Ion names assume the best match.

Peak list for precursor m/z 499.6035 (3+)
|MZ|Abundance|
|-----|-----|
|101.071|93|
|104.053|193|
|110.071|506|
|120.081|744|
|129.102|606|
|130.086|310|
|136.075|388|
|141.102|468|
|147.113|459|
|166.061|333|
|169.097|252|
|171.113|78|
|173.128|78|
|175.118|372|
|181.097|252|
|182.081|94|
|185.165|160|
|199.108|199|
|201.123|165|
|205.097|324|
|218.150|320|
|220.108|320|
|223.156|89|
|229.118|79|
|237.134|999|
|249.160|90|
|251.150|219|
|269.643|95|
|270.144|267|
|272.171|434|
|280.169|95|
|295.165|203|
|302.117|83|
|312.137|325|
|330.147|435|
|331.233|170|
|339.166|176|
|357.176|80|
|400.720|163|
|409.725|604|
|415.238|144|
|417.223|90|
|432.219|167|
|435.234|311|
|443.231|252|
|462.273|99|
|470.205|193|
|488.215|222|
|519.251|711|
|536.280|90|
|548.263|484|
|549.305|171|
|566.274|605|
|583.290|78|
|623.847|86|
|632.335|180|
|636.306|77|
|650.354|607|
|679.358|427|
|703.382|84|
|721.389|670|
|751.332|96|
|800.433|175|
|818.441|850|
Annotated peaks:
104.053: imm. M
110.071: imm. H
129.102: y1-H2O+
130.086: y1-NH3+
141.102: PA-CO internal
147.113: y1+
169.097: PA internal
171.113: PT-CO internal
181.097: PT-H2O internal
199.108: PT internal
201.123: y2-NH3+
218.150: y2+
237.134: b2+
270.144: PAT internal
312.137: PTM-H2O internal
330.147: PTM internal
331.233: y3+
357.176: PATS internal
400.720: y8-H2O++
409.725: y8++
417.223: b4-H2O+
435.234: b4+
443.231: PTMI internal
462.273: y4+
488.215: PATSM internal
548.263: b5-H2O+
549.305: y5+
566.274: b5+
650.354: y6+
679.358: b6+
703.382: y7-H2O+
721.389: y7+
800.433: y8-H2O+
818.441: y8+
Peptide candidates:
  VHPTMIPATSMIAK, 0.99
Chemical formula: C66H113N17O18S2 | Monoisotopic mass: 1495.7891 Da | Precursor mass error: -0.3 ppm | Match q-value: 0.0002 | Observed mass: 1495.789 Da

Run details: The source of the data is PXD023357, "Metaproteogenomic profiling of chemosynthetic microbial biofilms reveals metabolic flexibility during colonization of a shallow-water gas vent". Sample conditions: organism: microbial mat metagenome (Epsilon- and Gammaproteobacteria); material: filamentous microbial biofilm; setting: shallow-water marine gas vent, about 3 m depth; extract: total protein, Laemmli buffer and urea, in-gel trypsin digest; method: label-free nanoLC-MS/MS, C18, Q Exactive HF, data-dependent acquisition. The peptides come from proteins digested with trypsin.